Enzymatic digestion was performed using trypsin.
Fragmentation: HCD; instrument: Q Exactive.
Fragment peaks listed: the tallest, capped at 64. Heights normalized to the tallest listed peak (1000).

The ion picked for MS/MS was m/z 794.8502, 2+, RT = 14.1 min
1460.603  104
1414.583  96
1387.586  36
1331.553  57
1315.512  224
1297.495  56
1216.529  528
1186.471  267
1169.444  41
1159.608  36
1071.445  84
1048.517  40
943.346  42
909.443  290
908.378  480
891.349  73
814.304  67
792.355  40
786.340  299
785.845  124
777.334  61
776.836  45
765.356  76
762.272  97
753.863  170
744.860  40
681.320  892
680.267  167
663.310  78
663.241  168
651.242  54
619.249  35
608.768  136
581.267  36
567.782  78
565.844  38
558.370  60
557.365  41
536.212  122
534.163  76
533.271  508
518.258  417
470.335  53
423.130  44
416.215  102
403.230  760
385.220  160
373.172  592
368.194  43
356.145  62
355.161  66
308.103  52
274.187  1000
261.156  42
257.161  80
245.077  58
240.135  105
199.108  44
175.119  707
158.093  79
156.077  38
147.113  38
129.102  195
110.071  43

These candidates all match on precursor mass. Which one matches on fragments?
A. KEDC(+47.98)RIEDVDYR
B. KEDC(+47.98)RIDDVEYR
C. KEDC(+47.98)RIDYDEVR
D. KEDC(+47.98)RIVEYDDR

Pick C, KEDC(+47.98)RIDYDEVR. Matched b and y fragment ions: 10 for A, 12 for B, 17 for C and 10 for D.

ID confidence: 0.90
Peak identities:
158.093 → y1-NH3
175.119 → y1
240.135 → b2-H2O
245.077 → internal ED
257.161 → y2-NH3
274.187 → y2
308.103 → internal C(+47.98)R
355.161 → b3-H2O
356.145 → b3-NH3
373.172 → b3
385.220 → y3-H2O
403.230 → y3
423.130 → internal DC(+47.98)R
518.258 → y4
533.271 → y8 2+
536.212 → internal DC(+47.98)RI
608.768 → y9 2+
663.241 → b5-NH3
663.310 → y5-H2O
680.267 → b5
681.320 → y5
785.845 → parent-H2O 2+
786.340 → parent-NH3 2+
891.349 → b7-NH3
908.378 → b7
1071.445 → b8
1169.444 → b9-NH3
1186.471 → b9
1216.529 → y9
1297.495 → b10-H2O
1315.512 → b10
1331.553 → y10
1414.583 → b11
1460.603 → y11